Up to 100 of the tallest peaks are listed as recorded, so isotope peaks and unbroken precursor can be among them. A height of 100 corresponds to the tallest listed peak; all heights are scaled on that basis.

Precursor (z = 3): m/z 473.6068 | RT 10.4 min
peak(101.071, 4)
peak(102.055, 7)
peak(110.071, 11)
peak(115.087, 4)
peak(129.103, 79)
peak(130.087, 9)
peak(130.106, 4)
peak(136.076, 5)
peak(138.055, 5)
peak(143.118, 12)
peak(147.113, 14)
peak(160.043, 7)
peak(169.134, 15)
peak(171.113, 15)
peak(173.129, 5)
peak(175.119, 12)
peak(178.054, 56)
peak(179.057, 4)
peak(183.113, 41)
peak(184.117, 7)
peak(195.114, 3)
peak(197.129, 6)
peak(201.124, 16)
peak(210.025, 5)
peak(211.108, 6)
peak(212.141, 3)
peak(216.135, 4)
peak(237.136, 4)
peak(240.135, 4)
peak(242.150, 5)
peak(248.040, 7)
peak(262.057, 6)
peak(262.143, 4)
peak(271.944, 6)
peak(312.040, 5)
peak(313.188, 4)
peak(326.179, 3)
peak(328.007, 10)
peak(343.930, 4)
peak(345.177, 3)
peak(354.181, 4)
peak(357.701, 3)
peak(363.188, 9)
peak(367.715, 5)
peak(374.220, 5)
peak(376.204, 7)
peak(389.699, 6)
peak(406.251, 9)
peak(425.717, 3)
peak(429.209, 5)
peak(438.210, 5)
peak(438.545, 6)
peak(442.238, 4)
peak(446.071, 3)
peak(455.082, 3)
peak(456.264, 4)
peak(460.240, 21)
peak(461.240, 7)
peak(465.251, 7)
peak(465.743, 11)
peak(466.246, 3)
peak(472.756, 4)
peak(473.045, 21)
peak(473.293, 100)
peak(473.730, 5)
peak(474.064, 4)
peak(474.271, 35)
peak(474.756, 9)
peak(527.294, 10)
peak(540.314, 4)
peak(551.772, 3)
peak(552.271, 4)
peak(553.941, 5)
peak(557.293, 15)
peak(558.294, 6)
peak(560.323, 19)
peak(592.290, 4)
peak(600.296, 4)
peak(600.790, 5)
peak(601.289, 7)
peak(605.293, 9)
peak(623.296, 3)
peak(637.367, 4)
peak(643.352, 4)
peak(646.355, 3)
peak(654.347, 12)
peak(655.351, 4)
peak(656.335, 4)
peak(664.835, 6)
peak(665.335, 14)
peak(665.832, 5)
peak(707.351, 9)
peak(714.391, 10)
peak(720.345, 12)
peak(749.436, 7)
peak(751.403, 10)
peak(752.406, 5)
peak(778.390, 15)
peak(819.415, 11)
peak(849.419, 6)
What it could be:
1. KPVSQKPPPPSEK, 0.99
Mods: none
Intensity explained: 23%
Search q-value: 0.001
Specificity: one end was not made by the enzyme
Identified fragments:
immonium Q 101.071
immonium E 102.055
y1-H2O 129.103
y1-NH3 130.087
y1-H2O 13C 130.106
y1 147.113
y3-H2O 345.177
y3 363.188
y7^2 376.204
y4-H2O 442.238
y4 460.240
y4 13C 461.240
b5 540.314
y5 557.293
y5 13C 558.294
y6 654.347
y6 13C 655.351
y7 751.403
y7 13C 752.406

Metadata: The biological material was derived from Homo sapiens. Conditions of this sample: strain: HEK293; material: cells; genotype: BAG3-FLAG + CaMKIIβ(D-S)-Myc overexpression; extract: anti-FLAG immunoprecipitate, BAG3 gel band, trypsin digest. Digested with trypsin. Spectra were recorded on Q Exactive using HCD fragmentation.